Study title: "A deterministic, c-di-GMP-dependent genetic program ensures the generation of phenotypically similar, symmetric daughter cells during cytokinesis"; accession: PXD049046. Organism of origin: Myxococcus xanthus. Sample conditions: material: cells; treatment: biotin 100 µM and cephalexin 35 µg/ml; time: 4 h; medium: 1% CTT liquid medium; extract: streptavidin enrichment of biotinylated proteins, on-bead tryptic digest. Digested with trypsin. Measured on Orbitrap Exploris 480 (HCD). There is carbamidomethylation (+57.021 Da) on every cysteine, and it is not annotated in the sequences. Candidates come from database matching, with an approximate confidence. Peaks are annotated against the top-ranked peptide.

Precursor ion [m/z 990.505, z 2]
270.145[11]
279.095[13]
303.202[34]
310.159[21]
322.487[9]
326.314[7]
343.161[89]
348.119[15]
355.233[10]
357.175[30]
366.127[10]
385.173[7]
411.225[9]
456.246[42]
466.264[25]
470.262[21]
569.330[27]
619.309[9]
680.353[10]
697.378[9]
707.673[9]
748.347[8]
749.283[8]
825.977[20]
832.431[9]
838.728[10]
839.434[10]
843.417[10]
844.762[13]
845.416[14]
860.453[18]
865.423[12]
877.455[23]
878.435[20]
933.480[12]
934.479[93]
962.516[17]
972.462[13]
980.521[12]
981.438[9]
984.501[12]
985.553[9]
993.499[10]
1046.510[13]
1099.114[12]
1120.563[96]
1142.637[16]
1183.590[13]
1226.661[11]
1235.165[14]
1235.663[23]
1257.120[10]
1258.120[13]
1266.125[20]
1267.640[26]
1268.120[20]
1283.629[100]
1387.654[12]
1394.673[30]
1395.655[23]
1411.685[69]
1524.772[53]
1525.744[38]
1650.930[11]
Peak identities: 1283.629 is y_9, 1120.563 is y_8, 934.479 is y_7, 343.161 is b_3, 1411.685 is y_10, 1524.772 is y_11, 456.246 is b_4, 303.202 is y_3, 1394.673 is y_10-NH3, 357.175 is internal DQL, 569.330 is b_5, 466.264 is y_4, 877.455 is y_6, 470.262 is internal DQLL, 860.453 is b_7, 680.353 is b_6-NH3, 843.417 is b_7-NH3, 355.233 is internal QLL, 697.378 is b_6
Candidates, best first:
1) VDQLLQYWGGK[Biotin]YGVK, high
Monoisotopic mass: 1978.9975 Da | Backbone bonds with an ion: 9 of 14 | Precursor neutral mass: 1978.995 Da